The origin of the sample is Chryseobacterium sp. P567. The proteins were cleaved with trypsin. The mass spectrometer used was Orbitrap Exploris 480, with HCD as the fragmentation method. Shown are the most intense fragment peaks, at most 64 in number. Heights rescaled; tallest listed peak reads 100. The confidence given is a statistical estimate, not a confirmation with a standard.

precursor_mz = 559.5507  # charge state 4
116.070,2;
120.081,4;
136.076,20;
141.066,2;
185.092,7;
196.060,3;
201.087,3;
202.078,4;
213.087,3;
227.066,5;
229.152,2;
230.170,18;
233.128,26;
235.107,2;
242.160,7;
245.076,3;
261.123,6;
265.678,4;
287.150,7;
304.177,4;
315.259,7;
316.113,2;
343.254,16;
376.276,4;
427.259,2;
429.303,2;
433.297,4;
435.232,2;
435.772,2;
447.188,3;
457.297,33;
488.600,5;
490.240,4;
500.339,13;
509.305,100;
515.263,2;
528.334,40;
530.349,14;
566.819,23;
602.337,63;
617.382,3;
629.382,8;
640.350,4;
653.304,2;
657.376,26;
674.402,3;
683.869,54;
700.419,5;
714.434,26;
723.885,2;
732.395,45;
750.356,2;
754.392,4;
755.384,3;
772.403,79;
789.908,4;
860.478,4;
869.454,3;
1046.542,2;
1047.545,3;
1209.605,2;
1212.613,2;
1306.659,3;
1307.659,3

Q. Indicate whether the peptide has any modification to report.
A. Yes. Present: a TMT 6/10/11-plex tag on the N-terminus and a TMT 6/10/11-plex tag on K16.

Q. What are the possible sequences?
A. [TMT6plex]-INAEDPYADFRPSPGK[TMT6plex] [99%]

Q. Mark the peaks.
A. 120.081 [imm(F)], 136.076 [imm(Y)], 185.092 [internal PS], 201.087 [internal AE], 213.087 [internal DP], 227.066 [internal ED-H2O], 230.170 [whole tag], 233.128 [internal PY-CO], 235.107 [internal YA], 245.076 [internal ED], 261.123 [internal PY], 265.678 [y(3)++], 304.177 [internal FR], 315.259 [a(1)+], 316.113 [internal AED], 343.254 [b(1)+], 376.276 [y(1)+], 427.259 [y(6)-NH3++], 429.303 [a(2)+], 433.297 [y(2)+], 435.772 [y(6)++], 447.188 [internal DPYA], 457.297 [b(2)+], 488.600 [y(11)+++], 490.240 [internal ADFR], 500.339 [a(3)+], 509.305 [y(7)++], 528.334 [b(3)+], 530.349 [y(3)+], 566.819 [y(8)++], 602.337 [y(9)++], 617.382 [y(4)+], 629.382 [a(4)+], 640.350 [b(4)-NH3+], 657.376 [b(4)+], 683.869 [y(10)++], 714.434 [y(5)+], 723.885 [y(11)-NH3++], 732.395 [y(11)++], 750.356 [internal PYADFR], 754.392 [b(5)-H2O+], 755.384 [b(5)-NH3+], 772.403 [b(5)+], 789.908 [y(12)++], 869.454 [b(6)+]

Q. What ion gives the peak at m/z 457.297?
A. You are looking at b(2)+ at m/z 457.297, which corresponds to the first 2 residues (IN), charge 1+.

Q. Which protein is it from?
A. Biotin carboxylase (accC, A0A1Z3W569, Chryseobacterium indologenes), residues 337 to 352 (shared; other genes: 1).